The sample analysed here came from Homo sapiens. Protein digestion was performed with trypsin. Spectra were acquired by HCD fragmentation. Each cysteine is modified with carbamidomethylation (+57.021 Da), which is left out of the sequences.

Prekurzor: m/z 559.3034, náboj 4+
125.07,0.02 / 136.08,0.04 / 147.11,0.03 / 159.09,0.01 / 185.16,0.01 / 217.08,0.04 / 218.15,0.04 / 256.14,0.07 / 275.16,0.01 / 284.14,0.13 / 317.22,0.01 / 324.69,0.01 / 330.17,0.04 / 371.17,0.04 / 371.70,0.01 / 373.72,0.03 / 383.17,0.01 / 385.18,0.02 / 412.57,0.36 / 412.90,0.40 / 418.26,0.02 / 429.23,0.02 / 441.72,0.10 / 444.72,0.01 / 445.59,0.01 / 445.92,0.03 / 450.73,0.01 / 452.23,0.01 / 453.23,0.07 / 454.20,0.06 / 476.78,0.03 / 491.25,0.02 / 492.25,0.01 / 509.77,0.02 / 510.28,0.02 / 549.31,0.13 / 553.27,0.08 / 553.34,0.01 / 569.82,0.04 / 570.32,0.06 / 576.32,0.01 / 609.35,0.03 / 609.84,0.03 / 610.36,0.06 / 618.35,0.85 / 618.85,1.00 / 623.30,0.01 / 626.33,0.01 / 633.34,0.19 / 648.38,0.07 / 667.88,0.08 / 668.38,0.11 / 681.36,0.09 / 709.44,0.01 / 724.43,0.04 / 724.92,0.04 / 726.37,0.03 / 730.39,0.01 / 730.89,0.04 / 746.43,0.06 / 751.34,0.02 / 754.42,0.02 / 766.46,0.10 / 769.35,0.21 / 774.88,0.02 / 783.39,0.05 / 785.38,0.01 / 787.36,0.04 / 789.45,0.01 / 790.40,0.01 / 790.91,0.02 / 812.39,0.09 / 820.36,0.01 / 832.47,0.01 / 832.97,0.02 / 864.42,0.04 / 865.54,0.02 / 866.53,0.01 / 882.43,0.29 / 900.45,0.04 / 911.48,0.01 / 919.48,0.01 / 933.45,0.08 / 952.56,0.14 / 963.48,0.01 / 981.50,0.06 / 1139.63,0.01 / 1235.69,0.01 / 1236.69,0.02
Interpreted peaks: 147.11 (y(1)) | 218.15 (y(2)) | 317.22 (y(3)) | 553.34 (y(5)) | 610.36 (y(6)) | 709.44 (y(7)) | 766.46 (y(8)) | 952.56 (y(10)) | 476.78 (y(10)(2+)) | 569.82 (y(11)(2+)) | 1235.69 (y(12)) | 618.35 (y(12)(2+)) | 412.57 (y(12)(3+)) | 667.88 (y(13)(2+)) | 445.59 (y(13)(3+)) | 724.43 (y(14)(2+)) | 832.47 (y(16)(2+)) | 787.36 (b(10)) | 900.45 (b(11)) | 609.35 (y(12)-18(2+)) | 383.17 (b(6)-18) | 454.20 (b(7)-18) | 553.27 (b(8)-18) | 769.35 (b(10)-18) | 882.43 (b(11)-18) | 981.50 (b(12)-18) | 217.08 (internal SE) | 256.14 (internal PW-28) | 284.14 (internal PW) | 330.17 (internal SEL) | 371.17 (internal PWS) | 429.23 (internal VSEL) | 626.33 (internal PWSVGV) | 159.09 (immonium W) | 412.90 (y(12)(3+) isotope) | 570.32 (y(11)(2+) isotope) | 609.84 (y(12)-18(2+) isotope) | 618.85 (y(12)(2+) isotope) | 668.38 (y(13)(2+) isotope) | 832.97 (y(16)(2+) isotope) | 1236.69 (y(12) isotope)
Top candidate: AGGTGGAVSELVPWSVGVGHVVAK (99%)
Intensity explained: 74%
Protein: Protocadherin alpha-4 (PCDHA4, Q9UN74)
Protein positions: 570-593
Precursor neutral mass: 2233.184 Da